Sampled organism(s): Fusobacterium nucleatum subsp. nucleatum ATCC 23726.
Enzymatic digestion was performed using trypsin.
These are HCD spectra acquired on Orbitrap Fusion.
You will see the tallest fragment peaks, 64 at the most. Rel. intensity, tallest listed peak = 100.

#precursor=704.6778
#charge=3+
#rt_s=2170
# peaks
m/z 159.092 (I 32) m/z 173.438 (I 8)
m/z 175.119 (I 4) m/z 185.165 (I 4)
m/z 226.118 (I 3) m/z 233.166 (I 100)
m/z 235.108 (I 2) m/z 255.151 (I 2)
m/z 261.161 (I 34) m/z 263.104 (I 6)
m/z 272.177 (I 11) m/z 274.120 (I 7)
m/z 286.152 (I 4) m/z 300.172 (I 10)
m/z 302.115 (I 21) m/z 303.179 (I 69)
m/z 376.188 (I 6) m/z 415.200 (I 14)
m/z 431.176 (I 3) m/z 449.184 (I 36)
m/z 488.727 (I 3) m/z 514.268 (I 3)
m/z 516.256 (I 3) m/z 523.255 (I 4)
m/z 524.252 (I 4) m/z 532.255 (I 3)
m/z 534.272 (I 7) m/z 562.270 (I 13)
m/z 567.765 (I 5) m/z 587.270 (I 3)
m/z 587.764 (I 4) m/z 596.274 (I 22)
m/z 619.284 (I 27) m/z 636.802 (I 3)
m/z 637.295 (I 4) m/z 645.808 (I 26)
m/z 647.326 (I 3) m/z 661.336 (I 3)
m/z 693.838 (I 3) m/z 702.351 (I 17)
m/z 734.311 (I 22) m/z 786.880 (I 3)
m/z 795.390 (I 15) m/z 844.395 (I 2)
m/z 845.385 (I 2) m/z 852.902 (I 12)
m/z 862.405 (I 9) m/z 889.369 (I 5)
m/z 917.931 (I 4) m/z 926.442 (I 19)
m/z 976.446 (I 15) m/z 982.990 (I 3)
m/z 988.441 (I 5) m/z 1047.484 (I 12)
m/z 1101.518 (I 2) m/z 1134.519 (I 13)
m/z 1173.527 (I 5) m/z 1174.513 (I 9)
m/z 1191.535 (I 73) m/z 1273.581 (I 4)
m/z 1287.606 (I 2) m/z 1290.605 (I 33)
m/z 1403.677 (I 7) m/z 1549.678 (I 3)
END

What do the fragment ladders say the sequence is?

Taking the precursor at m/z 704.6778 with its charge of 3+, we get a neutral mass of 2111.012 Da.

y ions, from the C-terminus, starting at water plus a proton (19.018):
y1 175.119: +156.101 = R
y2 303.179: +128.060 = Q
y4 532.255: +229.076 = perhaps D + N (order unknown)
y5 619.284: +87.029 = S
y6 734.311: +115.027 = D
y7 862.405: +128.094 = K
y8 976.446: +114.041 = N
y9 1047.484: +71.038 = A
y10 1134.519: +87.035 = S
y11 1191.535: +57.016 = G
y12 1290.605: +99.070 = V
y13 1403.677: +113.072 = L/I
Taking the last y ion from MH+ leaves 708.34 = a stretch of undetermined residues

For the b series, read from the N-terminus and start from a proton (1.007):
b2 261.161: +260.154 = perhaps F + L/I (order unknown)
b4 523.255: +262.094 = perhaps D + F, or M + M (order unknown)

Joining the ladders at b 523.255 and y 1403.677: 186.09 = W

Combined: (260.154 Da)(262.094 Da)WLVGSANKDS(229.076 Da)QR. These steps give only the mass of each gap. Each L may be isoleucine.

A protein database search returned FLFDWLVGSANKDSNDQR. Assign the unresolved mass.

The gap of 260.154 is FL, calculated 260.152.
The gap of 262.094 is FD, calculated 262.095.
The gap of 229.076 is ND, calculated 229.070.
Whole peptide: calculated 2111.007 Da, measured 2111.012.

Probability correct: 99%
Annotation: y1+ +R (175.119); y2+ +Q (303.179); y4+ +ND (532.255); y5+ +S (619.284); y6+ +D (734.311); y7+ +K (862.405); y8+ +N (976.446); y8++ (488.727); y9+ +A (1047.484); y9++ (524.252); y10+ +S (1134.519); y10++ (567.765); y11+ +G (1191.535); y11++ (596.274); y12+ +V (1290.605); y12++ (645.808); y13+ +L (1403.677); y13++ (702.351); y14++ +W (795.390); y15++ +D (852.902); y16++ +F (926.442); y17++ +L (982.990); b2+ +FL (261.161); b4+ +FD (523.255); y2-NH3+ (286.152); y7-H2O+ (844.395); y7-NH3+ (845.385); y11-H2O+ (1173.527); y11-NH3+ (1174.513); y11-H2O++ (587.270); y11-NH3++ (587.764); y12-NH3+ (1273.581); y12-H2O++ (636.802); y12-NH3++ (637.295); y13-NH3++ (693.838); y14-NH3++ (786.880); y16-NH3++ (917.931); a2+ (233.166); internal-FD-CO (235.108); internal-FD (263.104); internal-WL-CO (272.177); internal-DW-CO (274.120); internal-WL (300.172); internal-DW (302.115); internal-LFD (376.188); internal-DWL (415.200); internal-FDW (449.184); internal-DWLV (514.268); internal-LFDW (562.270); W immonium (159.092)